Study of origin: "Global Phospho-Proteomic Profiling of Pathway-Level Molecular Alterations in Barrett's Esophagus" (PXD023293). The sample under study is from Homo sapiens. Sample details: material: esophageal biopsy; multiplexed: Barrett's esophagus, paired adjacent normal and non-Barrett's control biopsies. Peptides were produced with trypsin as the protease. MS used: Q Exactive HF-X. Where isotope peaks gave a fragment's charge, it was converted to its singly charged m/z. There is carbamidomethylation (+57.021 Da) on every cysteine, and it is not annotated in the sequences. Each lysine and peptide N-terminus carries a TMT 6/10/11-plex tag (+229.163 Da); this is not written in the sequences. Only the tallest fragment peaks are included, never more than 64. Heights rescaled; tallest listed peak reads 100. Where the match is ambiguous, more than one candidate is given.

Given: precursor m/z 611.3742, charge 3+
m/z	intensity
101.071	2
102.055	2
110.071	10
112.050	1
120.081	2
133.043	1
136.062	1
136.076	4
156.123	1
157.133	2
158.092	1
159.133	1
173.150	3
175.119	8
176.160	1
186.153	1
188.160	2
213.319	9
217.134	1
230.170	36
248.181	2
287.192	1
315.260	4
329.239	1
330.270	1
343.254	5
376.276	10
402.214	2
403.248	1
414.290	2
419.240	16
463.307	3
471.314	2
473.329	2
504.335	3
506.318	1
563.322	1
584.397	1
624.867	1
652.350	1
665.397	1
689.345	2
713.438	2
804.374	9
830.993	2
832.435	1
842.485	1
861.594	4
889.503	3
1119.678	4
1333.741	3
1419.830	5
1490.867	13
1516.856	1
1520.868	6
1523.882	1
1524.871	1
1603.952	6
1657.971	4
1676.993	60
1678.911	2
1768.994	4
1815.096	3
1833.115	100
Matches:
1. IAGLEEEKQK: 90%
Modifications: only the fixed ones; Molecular formula: C73[13C]12H145N16[15N]3O24; Calculated monoisotopic mass: 1831.1023 Da; Cleavages seen: 9 of 9; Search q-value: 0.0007; Neutral mass: 1831.101 Da; Order not fixed by the main ion series: none
Ions assigned:
Q immonium 101.071
E immonium 102.055
intact tag 230.170
a1 315.260
b1 343.254
y1 376.276
b2 414.290
b3 471.314
y2 504.335
b4 584.397
y6^2+ 624.867
b5 713.438
b6 842.485
y3 861.594
y5 1119.678